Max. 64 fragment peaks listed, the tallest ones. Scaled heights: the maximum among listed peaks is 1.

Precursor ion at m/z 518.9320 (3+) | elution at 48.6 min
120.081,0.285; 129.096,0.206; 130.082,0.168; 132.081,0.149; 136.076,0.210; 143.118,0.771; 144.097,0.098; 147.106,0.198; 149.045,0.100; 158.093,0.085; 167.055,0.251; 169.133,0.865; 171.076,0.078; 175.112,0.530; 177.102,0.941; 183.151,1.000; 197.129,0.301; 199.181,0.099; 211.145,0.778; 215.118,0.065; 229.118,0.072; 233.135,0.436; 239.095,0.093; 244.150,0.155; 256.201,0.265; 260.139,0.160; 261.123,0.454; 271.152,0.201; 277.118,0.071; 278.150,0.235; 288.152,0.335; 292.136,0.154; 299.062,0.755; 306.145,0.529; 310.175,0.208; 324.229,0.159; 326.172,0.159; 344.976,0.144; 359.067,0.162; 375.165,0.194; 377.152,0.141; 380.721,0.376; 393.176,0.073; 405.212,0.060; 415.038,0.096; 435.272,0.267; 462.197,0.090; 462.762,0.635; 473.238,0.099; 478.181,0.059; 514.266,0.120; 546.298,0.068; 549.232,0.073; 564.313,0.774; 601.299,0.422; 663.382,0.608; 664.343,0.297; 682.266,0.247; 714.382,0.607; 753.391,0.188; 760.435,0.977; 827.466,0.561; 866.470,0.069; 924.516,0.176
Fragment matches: y(3) +FIR 435.27 | y(4) +E 564.31 | y(5) +V 663.38 | y(6) +P 760.44 | y(6)^2 380.72 | b(2) +[+57.0215]-FT 306.15 | b(3) +S 393.18 | b(6) +SSD 682.27 | y(1)-NH3 158.09 | y(4)-H2O 546.30 | b(3)-H2O 375.17 | b(4)-H2O 462.20 | b(5)-H2O 549.23 | a(1) 177.10 | a(2) 278.15 | internal DIP 326.17 | internal PVEF 473.24 | F immonium 120.08
Interpretation: [+57.0215]-FTSSSDIPVEFIR
Confidence: 0.65

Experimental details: Organism of origin: Homo sapiens. Experimental condition: strain: U2OS; material: cells; genotype: stable expression of 3xFlag-tagged C3orf33; treatment: anti-Flag affinity purification; medium: DMEM high glucose with 10% FBS; extract: anti-Flag bead eluate (3xFlag peptide competition). Proteins were cut into peptides with trypsin. Instrument = Q Exactive.